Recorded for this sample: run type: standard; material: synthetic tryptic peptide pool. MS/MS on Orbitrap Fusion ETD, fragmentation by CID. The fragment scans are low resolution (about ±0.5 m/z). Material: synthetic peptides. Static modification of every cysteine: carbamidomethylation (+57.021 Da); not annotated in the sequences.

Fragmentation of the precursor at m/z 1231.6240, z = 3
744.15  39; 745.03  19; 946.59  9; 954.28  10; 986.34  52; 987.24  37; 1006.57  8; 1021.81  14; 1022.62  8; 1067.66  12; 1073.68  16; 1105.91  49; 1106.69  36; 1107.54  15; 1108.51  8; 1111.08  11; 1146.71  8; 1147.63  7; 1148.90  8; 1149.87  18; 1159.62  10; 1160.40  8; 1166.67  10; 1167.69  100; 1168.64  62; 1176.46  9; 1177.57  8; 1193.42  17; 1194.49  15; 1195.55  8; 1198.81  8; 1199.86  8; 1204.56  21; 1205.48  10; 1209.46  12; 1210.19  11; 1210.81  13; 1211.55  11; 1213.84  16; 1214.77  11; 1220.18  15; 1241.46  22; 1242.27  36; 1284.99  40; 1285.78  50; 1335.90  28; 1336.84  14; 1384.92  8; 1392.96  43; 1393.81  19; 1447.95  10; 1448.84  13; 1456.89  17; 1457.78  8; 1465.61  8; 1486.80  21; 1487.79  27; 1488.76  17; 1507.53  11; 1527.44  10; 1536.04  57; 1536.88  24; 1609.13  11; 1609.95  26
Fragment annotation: none made
Leading candidate: unidentified
Precursor neutral mass: 3691.850 Da